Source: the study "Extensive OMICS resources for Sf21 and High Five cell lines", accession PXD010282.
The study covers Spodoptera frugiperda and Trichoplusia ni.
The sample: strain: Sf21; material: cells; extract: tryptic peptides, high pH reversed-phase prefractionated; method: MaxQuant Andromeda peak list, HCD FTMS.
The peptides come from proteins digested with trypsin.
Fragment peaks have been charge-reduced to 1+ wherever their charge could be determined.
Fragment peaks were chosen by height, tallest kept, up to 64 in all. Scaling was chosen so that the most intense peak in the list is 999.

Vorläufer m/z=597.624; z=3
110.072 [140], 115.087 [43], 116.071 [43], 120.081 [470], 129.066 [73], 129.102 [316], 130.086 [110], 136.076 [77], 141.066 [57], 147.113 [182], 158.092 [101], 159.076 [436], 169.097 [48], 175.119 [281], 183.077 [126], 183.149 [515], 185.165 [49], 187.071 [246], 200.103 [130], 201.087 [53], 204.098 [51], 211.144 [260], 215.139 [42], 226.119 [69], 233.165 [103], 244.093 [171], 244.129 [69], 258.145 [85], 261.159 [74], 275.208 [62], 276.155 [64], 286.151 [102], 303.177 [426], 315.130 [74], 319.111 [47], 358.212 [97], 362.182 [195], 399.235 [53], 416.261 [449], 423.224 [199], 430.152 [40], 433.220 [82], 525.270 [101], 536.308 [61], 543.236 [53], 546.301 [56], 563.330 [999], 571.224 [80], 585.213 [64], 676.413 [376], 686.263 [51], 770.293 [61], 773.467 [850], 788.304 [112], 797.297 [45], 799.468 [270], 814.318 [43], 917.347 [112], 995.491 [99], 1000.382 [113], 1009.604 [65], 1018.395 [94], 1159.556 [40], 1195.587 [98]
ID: DAQDDKDETPLFLGAR
Assignment confidence: confident
PTMs: none
Intensity explained: 68%
Cleavages seen: 11 of 15
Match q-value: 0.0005
Observed mass: 1789.850 Da
Labelled peaks:
immonium F: 120.081
internal GA: 129.066
y1-NH3: 158.092
a2: 159.076
y1: 175.119
internal PL-CO: 183.149
b2: 187.071
internal AQ: 200.103
internal PL: 211.144
internal LF-CO: 233.165
internal QD: 244.093
internal DK: 244.129
internal LF: 261.159
y3-NH3: 286.151
y3: 303.177
b3: 315.130
internal PLF: 358.212
y4-NH3: 399.235
y4: 416.261
b4: 430.152
y5-NH3: 546.301
y5: 563.330
y6: 676.413
b7-H2O: 770.293
y7: 773.467
b7: 788.304
b8: 917.347
b9-H2O: 1000.382
b9: 1018.395